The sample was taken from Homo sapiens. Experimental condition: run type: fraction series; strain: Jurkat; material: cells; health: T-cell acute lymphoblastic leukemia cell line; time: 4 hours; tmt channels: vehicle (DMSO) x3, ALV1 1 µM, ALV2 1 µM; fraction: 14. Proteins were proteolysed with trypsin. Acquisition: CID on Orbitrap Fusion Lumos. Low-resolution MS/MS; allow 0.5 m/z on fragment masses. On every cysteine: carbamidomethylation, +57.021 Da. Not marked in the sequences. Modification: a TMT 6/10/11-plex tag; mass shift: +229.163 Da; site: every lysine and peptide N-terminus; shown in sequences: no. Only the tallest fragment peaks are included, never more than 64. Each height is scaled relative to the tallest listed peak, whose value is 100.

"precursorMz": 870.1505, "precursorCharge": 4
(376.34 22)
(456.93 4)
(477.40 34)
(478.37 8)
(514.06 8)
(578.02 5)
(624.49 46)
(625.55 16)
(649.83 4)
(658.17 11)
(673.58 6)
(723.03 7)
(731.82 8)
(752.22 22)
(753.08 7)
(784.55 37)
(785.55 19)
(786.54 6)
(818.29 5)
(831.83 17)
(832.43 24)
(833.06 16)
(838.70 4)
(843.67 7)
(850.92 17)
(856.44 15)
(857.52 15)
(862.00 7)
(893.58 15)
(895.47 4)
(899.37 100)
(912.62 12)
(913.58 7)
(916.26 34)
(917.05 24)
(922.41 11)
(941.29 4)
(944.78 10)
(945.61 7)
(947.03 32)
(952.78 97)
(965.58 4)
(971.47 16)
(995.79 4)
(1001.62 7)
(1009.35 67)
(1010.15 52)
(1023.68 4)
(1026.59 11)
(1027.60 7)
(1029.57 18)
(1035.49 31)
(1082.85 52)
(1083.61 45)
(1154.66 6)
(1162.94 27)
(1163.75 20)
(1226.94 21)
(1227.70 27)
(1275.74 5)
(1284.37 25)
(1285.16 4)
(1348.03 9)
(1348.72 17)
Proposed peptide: MLMFECHPQVCPAGEFCQNQCFTK - near certain, 99%
Molecular formula: C144[13C]8H231N37[15N]2O42S6
Calculated monoisotopic mass: 3476.5672 Da
Mass error: +1.6 ppm
Bonds covered: 14 of 23
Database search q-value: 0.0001
Source protein: Histone-lysine N-methyltransferase NSD2 (NSD2, O96028)
Taxon: Homo sapiens
Neutral mass: 3476.573 Da
Ion assignments: y1 (376.34), y5^2+ (456.93), y2 (477.40), y2 M+1 (478.37), y6^2+ (514.06), y7^2+ (578.02), y3 (624.49), y3 M+1 (625.55), y8^2+ (658.17), b10^2+ (752.22), y4 (784.55), y4 M+1 (785.55), b11^2+ (831.83), y12-H2O^2+ (850.92), y5-NH3 (895.47), y5 (912.62), y5 M+1 (913.58), b13^2+ (916.26), b14^2+ (944.78), b15^2+ (1009.35), y6 (1026.59), y6 M+1 (1027.60), b16^2+ (1082.85), y7 (1154.66), b17^2+ (1162.94), b18^2+ (1226.94), b8 (1275.74), b20^2+ (1348.03)